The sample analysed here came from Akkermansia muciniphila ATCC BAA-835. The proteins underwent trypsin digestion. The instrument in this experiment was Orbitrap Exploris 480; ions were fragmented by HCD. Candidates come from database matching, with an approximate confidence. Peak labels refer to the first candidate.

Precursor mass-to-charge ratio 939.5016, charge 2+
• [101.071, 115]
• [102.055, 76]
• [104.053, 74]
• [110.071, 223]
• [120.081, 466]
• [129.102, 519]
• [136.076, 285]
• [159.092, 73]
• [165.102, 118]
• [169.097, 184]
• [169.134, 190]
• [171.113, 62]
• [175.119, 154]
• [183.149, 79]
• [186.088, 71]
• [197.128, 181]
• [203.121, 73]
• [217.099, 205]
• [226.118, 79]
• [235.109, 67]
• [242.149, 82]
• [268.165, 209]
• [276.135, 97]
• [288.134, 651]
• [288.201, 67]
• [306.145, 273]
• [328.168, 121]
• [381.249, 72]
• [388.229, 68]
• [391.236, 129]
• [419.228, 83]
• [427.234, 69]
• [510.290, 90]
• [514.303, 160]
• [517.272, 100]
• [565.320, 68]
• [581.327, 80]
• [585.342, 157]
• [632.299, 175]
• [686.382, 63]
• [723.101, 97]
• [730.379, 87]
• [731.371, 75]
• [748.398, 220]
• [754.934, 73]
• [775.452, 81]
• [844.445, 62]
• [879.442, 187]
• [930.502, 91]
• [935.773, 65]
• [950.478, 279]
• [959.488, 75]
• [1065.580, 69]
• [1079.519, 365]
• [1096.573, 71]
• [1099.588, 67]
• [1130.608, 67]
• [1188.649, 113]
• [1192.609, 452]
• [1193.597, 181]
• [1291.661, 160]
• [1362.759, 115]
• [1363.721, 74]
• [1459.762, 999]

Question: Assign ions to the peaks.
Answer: y1 +R 175.119, y2 +L 288.201, y4 +PE 514.303, y5 +A 585.342, y6 +Y 748.398, y7 +M 879.442, y8 +A 950.478, y9 +E 1079.519, y10 +I 1192.609, y11 +V 1291.661, y13 +PA 1459.762, y13^2 730.379, b2 +FS 235.109, b3 +A 306.145, b4 +L 419.228, b7 +PAV 686.382, b11 1130.608, y6-NH3 731.371, b2-H2O 217.099, b3-H2O 288.134, a4 391.236, prec-H2O^2 930.502, int PA 169.097, int AV 171.113, int PAV 268.165, int LPAV 381.249, int PAVIE 510.290, int PAVIEA 581.327, immonium E 102.055, immonium M 104.053, immonium F 120.081, immonium Y 136.076

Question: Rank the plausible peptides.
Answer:
* FSALPAVIEAMYAPELR (very strong, 99%)

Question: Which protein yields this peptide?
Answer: Alpha-2-macroglobulin domain protein (Amuc_1565, B2ULJ9), residues 2087 to 2103.